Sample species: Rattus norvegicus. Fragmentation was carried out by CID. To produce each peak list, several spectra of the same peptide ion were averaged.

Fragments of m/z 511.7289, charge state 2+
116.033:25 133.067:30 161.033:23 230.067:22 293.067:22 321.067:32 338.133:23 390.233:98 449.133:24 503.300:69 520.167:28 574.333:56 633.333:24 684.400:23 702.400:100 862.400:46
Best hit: C(cam)C(cam)QALSQR, probability 0.99
Mods: carbamidomethylation on C1 and carbamidomethylation on C2
Chemical formula: C38H67N15O14S2
Calculated mass: 1021.4433 Da
Matched intensity: 62%
Assignments: a2 293.067, b2 321.067, b3 449.133, y4 503.300, b4 520.167, y5 574.333, y6-H2O 684.400, y6 702.400, y7 862.400